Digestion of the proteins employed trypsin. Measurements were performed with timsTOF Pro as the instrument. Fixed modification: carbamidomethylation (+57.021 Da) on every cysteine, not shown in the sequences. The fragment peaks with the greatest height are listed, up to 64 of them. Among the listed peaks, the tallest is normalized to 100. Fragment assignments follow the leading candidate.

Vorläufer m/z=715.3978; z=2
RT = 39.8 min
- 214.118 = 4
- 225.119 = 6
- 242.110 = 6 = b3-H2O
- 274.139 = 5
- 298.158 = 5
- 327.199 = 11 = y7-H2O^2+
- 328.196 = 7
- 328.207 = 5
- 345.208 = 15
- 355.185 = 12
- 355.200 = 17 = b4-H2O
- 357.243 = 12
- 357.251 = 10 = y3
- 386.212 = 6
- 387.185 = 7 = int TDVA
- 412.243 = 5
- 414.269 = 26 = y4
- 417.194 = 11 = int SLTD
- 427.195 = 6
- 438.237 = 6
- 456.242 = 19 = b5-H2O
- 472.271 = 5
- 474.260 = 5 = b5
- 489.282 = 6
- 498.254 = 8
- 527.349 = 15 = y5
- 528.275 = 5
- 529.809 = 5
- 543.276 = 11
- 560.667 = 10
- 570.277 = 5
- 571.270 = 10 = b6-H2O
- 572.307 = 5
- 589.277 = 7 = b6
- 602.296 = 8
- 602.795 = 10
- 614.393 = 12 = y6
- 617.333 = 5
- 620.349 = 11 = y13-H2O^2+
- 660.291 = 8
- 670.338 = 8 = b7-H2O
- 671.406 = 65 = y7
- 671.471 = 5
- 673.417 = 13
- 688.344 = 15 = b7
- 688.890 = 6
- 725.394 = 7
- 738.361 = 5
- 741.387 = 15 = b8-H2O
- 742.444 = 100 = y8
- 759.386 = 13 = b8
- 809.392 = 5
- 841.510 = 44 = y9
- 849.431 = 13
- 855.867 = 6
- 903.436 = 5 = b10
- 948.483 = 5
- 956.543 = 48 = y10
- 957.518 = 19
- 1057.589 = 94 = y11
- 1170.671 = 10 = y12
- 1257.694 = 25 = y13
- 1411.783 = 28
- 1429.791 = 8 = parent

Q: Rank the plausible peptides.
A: ATSLTDVAGSIGPLK (confidence 99%)

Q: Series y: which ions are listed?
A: y3, y4, y5, y6, y7, y8, y9, y10, y11, y12 and y13.

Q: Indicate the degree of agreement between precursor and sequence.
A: The error is -1.0 ppm, given a calculated m/z of 715.3985.